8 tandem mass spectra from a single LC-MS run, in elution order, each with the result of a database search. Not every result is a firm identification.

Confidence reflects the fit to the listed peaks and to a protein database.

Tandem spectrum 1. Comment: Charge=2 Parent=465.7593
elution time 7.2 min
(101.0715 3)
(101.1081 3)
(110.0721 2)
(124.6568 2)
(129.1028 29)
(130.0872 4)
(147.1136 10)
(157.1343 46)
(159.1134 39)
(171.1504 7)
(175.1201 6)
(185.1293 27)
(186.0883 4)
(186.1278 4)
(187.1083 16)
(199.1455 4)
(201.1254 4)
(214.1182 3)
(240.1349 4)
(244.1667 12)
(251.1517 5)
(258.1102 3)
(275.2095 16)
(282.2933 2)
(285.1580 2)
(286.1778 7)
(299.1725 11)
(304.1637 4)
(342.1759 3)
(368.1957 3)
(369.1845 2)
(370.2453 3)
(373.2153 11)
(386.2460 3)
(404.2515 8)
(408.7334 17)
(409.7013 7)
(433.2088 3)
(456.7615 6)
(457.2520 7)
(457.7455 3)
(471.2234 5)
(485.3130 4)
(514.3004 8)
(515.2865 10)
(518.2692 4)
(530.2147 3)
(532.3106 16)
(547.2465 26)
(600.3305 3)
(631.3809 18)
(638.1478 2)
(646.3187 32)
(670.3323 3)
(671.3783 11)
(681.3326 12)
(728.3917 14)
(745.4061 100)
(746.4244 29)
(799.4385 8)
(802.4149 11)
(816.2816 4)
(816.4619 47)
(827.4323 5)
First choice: KMADLQPK - fairly confident, 90%
Ions assigned:
m/z 129.1028: y1-18
m/z 244.1667: y2
m/z 671.3783: y6
m/z 802.4149: y7
m/z 147.1136: y1
m/z 457.2520: parent-17^2
m/z 456.7615: parent-18^2
m/z 130.0872: y1-17
m/z 485.3130: y4
m/z 670.3323: b6-17
m/z 600.3305: y5
m/z 101.1081: a1
m/z 101.0715: Imm-Q
Likely interfering peptide: SVVVNEER, 2+, precursor 466.25. Ions: y1 175.1201, b2 187.1083, b3 286.1778, y2 304.1637, y3 433.2088, y4 547.2465, y5 646.3187

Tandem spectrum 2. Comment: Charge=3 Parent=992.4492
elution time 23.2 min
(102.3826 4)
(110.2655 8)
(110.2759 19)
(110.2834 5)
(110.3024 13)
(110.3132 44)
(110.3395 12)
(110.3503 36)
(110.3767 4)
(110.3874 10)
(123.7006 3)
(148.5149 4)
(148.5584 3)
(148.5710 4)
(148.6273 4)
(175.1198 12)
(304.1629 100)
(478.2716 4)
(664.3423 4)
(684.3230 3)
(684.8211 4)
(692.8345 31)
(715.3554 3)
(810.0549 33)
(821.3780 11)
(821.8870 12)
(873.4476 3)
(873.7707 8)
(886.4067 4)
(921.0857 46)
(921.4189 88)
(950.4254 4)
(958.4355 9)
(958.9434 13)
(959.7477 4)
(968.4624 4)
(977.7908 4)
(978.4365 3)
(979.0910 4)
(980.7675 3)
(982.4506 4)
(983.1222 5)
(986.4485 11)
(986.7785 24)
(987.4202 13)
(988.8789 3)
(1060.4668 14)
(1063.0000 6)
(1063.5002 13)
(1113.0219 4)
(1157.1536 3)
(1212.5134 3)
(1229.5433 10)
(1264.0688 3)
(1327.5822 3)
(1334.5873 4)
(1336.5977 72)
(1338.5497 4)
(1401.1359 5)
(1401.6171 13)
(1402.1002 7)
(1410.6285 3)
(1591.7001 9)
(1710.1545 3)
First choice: VDMSDWVSREEAGEPARPAAGSGSGGDER - tentative, 60%
Ions assigned:
m/z 304.1629: y2
m/z 921.4189: y27^3 13C
m/z 1336.5977: b27^2
m/z 921.0857: y27^3
m/z 692.8345: y15^2
m/z 986.7785: parent-17^3
m/z 1060.4668: y12
m/z 958.9434: b17^2 13C
m/z 1063.5002: y22-18^2 13C
m/z 175.1198: y1
m/z 821.8870: y18^2 13C
m/z 986.4485: parent-18^3
m/z 821.3780: y18^2
m/z 1591.7001: b14
m/z 958.4355: b17^2
m/z 1063.0000: y22-18^2
m/z 684.8211: y15-17^2 13C
m/z 1334.5873: b11
m/z 950.4254: y20^2
m/z 1113.0219: y23-17^2
m/z 1327.5822: b27-18^2
m/z 684.3230: y15-17^2

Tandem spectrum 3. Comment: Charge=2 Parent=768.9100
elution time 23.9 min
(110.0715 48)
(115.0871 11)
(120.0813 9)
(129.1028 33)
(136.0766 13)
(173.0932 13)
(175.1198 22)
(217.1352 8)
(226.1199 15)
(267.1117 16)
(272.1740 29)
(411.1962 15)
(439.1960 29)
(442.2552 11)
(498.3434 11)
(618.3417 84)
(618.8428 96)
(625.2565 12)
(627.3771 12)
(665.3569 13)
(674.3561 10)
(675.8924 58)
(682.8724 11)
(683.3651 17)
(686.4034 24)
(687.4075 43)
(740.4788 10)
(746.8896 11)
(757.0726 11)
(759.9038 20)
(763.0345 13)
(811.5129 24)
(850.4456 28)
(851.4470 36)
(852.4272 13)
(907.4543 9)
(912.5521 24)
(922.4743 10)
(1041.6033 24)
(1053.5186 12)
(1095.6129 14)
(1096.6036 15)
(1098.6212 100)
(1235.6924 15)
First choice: TAEHGETALELIPR - confident, 99%
Ions assigned:
m/z 1098.6212: y10
m/z 618.8428: y11^2 13C
m/z 618.3417: y11^2
m/z 110.0715: Imm-H
m/z 272.1740: y2
m/z 439.1960: b4
m/z 912.5521: y8
m/z 1041.6033: y9
m/z 811.5129: y7
m/z 175.1198: y1
m/z 759.9038: parent-18^2
m/z 267.1117: EH internal
m/z 1235.6924: y11
m/z 173.0932: b2
m/z 627.3771: y5
m/z 625.2565: b6
m/z 498.3434: y4
m/z 682.8724: y12^2
m/z 740.4788: y6
m/z 674.3561: y12-17^2

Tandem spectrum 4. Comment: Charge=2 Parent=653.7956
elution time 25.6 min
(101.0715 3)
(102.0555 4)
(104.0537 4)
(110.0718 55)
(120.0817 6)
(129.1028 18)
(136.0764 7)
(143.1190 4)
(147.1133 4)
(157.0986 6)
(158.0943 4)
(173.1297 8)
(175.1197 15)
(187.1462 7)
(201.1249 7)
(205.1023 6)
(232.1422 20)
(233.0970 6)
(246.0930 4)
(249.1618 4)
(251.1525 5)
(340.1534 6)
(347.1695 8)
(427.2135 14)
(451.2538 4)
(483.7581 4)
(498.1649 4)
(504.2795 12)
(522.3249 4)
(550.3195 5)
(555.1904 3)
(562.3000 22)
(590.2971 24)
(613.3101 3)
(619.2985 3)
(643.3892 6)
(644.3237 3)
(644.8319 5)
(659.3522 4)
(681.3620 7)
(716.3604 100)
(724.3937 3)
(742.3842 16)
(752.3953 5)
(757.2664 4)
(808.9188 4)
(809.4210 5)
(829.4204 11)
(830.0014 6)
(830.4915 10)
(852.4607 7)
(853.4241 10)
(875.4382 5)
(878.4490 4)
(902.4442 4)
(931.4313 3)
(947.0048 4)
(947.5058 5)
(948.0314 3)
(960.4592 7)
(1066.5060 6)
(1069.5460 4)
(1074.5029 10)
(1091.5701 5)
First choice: TMNMSPWFHR - confident, 99%
Ions assigned:
m/z 110.0718: Imm-H
m/z 742.3842: y5
m/z 175.1197: y1
m/z 829.4204: y6
m/z 1074.5029: y8
m/z 960.4592: y7
m/z 120.0817: Imm-F
m/z 233.0970: b2
m/z 205.1023: a2
m/z 158.0943: y1-17
m/z 104.0537: Imm-M

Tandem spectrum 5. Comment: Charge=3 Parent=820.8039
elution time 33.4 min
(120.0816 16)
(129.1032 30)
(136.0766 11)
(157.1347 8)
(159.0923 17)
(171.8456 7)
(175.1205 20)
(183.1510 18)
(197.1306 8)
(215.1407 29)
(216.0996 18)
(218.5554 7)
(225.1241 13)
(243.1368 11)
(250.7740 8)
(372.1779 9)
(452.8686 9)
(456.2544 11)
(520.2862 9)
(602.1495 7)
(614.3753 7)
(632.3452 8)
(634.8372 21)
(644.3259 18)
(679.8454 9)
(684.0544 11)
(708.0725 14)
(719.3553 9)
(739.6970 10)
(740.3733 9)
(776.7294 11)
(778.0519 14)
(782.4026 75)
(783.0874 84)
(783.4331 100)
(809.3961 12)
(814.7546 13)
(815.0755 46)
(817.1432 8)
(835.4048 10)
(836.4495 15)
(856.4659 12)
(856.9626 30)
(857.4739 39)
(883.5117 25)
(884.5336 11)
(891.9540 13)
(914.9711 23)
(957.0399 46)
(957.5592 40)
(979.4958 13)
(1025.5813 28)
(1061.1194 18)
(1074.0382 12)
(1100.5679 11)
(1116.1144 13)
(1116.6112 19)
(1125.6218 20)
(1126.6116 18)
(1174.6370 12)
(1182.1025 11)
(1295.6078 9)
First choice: LPEAHFELVRPGIVLYGLPPSR - fairly confident, 90%
Ions assigned:
m/z 957.0399: y17^2
m/z 1025.5813: y18^2
m/z 883.5117: y16^2
m/z 175.1205: y1
m/z 1125.6218: y20^2
m/z 1116.6112: y20-18^2
m/z 1061.1194: y19^2
m/z 183.1510: a2
m/z 120.0816: Imm-F
m/z 1174.6370: b10-18
m/z 136.0766: Imm-Y
m/z 456.2544: y4

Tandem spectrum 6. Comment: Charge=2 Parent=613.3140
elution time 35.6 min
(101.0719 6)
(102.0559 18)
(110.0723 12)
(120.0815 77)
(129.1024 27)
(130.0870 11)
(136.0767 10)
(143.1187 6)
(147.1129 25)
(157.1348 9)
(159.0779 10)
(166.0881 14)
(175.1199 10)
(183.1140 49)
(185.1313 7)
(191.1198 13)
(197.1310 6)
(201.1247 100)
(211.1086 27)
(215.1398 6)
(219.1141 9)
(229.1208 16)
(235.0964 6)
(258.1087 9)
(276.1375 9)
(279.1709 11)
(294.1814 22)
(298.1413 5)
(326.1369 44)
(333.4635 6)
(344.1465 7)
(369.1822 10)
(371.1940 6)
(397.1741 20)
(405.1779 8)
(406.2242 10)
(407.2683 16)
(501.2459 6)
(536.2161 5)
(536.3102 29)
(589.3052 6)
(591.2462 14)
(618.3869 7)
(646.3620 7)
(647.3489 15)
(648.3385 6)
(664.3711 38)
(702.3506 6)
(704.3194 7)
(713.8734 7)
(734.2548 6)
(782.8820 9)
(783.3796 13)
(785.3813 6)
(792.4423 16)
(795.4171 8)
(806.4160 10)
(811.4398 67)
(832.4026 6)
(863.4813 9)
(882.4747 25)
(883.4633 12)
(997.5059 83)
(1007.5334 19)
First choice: EVDAFQELFK - confident, 99%
Ions assigned:
m/z 201.1247: a2
m/z 997.5059: y8
m/z 120.0815: Imm-F
m/z 811.4398: y6
m/z 326.1369: b3-18
m/z 664.3711: y5
m/z 536.3102: y4
m/z 129.1024: y1-18
m/z 211.1086: b2-18
m/z 147.1129: y1
m/z 882.4747: y7
m/z 294.1814: y2
m/z 397.1741: b4-18
m/z 102.0559: a1
m/z 407.2683: y3
m/z 229.1208: b2
m/z 647.3489: y5-17
m/z 191.1198: AF-28 internal
m/z 130.0870: y1-17
m/z 406.2242: y6^2
m/z 258.1087: QE internal
m/z 276.1375: FQ internal
m/z 219.1141: AF internal
m/z 405.1779: FQE internal
m/z 344.1465: b3
m/z 646.3620: y5-18
m/z 101.0719: Imm-Q
m/z 371.1940: QEL internal

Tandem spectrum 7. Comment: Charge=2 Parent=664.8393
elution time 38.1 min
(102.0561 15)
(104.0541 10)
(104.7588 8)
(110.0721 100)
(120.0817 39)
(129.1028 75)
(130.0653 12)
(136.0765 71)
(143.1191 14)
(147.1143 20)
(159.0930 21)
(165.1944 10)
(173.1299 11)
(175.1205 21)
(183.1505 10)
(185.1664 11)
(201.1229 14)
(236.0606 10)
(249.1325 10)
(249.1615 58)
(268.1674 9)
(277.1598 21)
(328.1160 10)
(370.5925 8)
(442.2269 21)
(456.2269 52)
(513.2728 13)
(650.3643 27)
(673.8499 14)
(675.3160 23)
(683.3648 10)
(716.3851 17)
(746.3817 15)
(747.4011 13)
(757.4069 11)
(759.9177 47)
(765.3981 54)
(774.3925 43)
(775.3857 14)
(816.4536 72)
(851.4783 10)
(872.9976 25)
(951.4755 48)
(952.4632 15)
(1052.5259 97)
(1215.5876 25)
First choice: IYTWDQLFSR - confident, 99%
Ions assigned:
m/z 1052.5259: y8
m/z 136.0765: Imm-Y
m/z 249.1615: a2
m/z 765.3981: y6
m/z 951.4755: y7
m/z 120.0817: Imm-F
m/z 650.3643: y5
m/z 1215.5876: y9
m/z 175.1205: y1
m/z 159.0930: Imm-W
m/z 277.1598: b2

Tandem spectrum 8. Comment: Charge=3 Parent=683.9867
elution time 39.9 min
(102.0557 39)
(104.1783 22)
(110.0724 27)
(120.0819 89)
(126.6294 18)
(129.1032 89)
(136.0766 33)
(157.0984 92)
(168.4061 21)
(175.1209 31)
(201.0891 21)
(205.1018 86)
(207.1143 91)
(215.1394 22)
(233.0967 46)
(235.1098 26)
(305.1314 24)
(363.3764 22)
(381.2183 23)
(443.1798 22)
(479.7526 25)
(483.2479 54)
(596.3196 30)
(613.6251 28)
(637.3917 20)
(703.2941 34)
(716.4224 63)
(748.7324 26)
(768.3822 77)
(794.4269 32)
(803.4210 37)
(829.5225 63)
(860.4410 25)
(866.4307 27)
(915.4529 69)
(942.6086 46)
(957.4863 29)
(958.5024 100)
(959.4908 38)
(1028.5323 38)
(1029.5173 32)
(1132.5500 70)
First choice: TMSPEEFAEIFGDLGGHGR - fairly confident, 90%
Ions assigned:
m/z 120.0819: Imm-F
m/z 205.1018: a2
m/z 768.3822: y8
m/z 915.4529: y9
m/z 483.2479: y5
m/z 233.0967: b2
m/z 102.0557: Imm-E
m/z 1028.5323: y10
m/z 175.1209: y1
m/z 110.0724: Imm-H
m/z 443.1798: SPEE internal

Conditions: Sample organism: Acididesulfobacillus acetoxydans. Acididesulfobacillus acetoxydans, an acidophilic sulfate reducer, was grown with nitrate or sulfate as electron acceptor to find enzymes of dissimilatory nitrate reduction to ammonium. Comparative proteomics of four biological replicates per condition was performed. Cleaved with trypsin. Peptides were fragmented with HCD and the spectra were recorded on Orbitrap Exploris 480.